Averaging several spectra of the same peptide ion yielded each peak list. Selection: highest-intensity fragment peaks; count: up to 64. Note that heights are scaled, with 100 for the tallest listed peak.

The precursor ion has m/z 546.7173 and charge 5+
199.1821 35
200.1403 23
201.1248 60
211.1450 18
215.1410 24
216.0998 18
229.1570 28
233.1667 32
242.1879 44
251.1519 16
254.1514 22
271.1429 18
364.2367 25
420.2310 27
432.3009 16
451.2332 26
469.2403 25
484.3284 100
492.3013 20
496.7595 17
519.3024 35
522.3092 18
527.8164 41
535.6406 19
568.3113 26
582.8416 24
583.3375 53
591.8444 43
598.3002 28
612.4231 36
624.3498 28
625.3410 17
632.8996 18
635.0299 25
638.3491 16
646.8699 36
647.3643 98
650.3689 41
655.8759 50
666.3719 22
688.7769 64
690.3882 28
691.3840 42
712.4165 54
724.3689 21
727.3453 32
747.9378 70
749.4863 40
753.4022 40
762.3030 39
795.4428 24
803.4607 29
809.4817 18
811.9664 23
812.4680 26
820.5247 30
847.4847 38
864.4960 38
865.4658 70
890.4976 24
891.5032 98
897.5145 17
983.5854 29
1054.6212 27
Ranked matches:
- LKPGVSQVQVAQALQQAYAHKPLVR | confident
Monoisotopic mass: 2728.5501 Da
Cleavages seen: 13 of 24
Ions assigned:
y4	484.3284
y5	612.4231
y6	749.4863
y7	820.5247
y8	983.5854
y8 2+	492.3013
y9	1054.6212
y9 2+	527.8164
y10 2+	591.8444
y11 2+	655.8759
y12 2+	712.4165
y13 2+	747.9378
y14 2+	811.9664
y15 2+	847.4847
b2	242.1879
y9-NH3 2+	519.3024
y10-NH3 2+	583.3375
y11-NH3 2+	647.3643
y14-NH3 2+	803.4607
internal-PL	211.1450
internal-SQ	216.0998
internal-PGV	254.1514
internal-AQA	271.1429
internal-PGVSQ	469.2403
internal-PGVSQV	568.3113
y14 2+ isotope	812.4680

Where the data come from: The sample derives from Escherichia coli. Method used for fragmentation: HCD.